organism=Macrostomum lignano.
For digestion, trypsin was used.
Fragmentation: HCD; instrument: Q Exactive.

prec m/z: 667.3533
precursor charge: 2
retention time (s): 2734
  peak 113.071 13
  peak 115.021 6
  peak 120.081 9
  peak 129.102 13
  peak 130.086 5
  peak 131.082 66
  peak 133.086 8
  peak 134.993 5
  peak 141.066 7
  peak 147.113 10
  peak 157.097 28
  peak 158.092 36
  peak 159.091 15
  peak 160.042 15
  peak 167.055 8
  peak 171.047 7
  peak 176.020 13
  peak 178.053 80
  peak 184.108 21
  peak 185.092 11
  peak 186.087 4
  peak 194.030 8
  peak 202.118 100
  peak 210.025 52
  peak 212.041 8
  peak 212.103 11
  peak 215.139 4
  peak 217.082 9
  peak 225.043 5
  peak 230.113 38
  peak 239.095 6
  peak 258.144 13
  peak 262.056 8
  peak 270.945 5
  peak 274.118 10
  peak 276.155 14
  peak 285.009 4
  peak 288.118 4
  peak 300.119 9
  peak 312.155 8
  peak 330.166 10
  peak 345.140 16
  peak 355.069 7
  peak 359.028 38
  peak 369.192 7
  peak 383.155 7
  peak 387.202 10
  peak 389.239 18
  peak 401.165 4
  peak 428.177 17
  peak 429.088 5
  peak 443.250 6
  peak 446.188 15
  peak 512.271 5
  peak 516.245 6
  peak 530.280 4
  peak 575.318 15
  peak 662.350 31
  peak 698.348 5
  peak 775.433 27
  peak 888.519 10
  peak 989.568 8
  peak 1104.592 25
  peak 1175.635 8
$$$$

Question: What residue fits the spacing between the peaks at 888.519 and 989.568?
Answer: The peaks are 101.049 apart, matching threonine (T) with residue mass 101.048.

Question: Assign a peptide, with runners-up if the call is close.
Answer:
- [Carbamidomethyl]-TADTIISWLEK	0.85
- something unlisted	0.15

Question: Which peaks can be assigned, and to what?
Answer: 129.10 y1-H2O | 130.09 y1-NH3 | 131.08 a1 | 147.11 y1 | 159.09 imm. W | 202.12 a2 | 212.10 b2-H2O | 215.14 int TI | 217.08 int DT | 230.11 b2 | 258.14 y2-H2O | 274.12 int SW | 276.16 y2 | 288.12 int ADT | 312.16 int DTI-H2O | 330.17 int DTI | 345.14 b3 | 369.19 int ISW-H2O | 387.20 int ISW | 389.24 y3 | 428.18 b4-H2O | 443.25 int DTII | 446.19 b4 | 516.25 int SWLE | 575.32 y4 | 662.35 y5 | 775.43 y6 | 888.52 y7 | 989.57 y8 | 1104.59 y9 | 1175.64 y10

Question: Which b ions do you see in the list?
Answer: b2, b3 and b4.

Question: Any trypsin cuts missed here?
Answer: No site was missed.